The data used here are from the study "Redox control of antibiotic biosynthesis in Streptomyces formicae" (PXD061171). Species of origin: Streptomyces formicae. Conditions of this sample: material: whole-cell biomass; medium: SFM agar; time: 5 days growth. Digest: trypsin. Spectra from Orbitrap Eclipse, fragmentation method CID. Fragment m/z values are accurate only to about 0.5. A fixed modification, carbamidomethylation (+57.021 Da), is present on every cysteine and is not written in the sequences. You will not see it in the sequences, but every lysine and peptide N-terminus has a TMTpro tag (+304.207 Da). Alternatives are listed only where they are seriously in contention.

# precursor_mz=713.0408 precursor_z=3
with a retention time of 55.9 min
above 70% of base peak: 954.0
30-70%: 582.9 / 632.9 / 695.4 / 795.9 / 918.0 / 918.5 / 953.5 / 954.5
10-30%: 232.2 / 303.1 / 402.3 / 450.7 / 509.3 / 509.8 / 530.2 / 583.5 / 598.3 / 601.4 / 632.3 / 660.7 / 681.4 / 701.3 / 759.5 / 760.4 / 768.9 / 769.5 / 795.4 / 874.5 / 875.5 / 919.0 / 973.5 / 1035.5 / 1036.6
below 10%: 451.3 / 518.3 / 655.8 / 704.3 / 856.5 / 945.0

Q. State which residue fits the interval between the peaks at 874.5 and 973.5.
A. Observed difference: 99.0. Matching residue: valine (V). Residue mass: 99.1.

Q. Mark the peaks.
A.
- 232.2: y2+
- 303.1: y3+
- 402.3: y4+
- 530.2: y5+
- 601.4: y6+
- 759.5: y8+
- 874.5: y9+
- 973.5: y10+
- 695.4: y14++
- 1035.5: b8+
- 582.9: b9++
- 632.3: b10++
- 768.9: b13++
- 918.0: b16++
- 954.0: b17++
- 856.5: y9-H2O+
- 795.4: b14-H2O++

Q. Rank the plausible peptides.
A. {"AVDGTTSVEVDGTAQVAGR": "confident, 99%"}

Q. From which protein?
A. MucB/RseB N-terminal domain-containing protein (KY5_4729, A0A291QE18), residues 212 to 230.

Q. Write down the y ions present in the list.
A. y2, y3, y4, y5, y6, y8, y9, y10 and y14.